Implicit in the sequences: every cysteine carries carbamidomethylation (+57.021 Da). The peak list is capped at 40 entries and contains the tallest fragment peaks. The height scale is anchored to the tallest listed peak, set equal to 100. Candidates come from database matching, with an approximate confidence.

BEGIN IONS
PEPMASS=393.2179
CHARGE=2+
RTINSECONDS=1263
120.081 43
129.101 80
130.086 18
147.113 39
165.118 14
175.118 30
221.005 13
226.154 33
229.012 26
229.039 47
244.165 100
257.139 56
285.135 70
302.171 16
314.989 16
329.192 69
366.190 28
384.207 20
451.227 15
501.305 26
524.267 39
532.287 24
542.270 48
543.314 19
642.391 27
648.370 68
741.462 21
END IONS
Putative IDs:
1. HFVSAPK	high
Modifications: none
Calculated monoisotopic mass: 784.4232 Da
Backbone bonds with an ion: 5 of 6
Neutral mass: 784.421 Da
Termini: one end was not made by the enzyme
Order taken from the database: S4-A5
Interpreted peaks: 120.081: imm F, 129.101: y(1)-H2O, 130.086: y(1)-NH3, 147.113: y(1), 226.154: y(2)-H2O, 244.165: y(2), 257.139: a(2), 285.135: b(2), 366.190: b(3)-H2O, 384.207: b(3), 501.305: y(5), 524.267: b(5)-H2O, 542.270: b(5), 648.370: y(6)

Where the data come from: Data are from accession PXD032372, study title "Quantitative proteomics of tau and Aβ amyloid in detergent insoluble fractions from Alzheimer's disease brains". Organism of origin: Homo sapiens. Sample conditions: material: frontal cortex; clinical group: Alzheimer's disease. Proteolysis: trypsin. Acquired on Orbitrap Eclipse with HCD.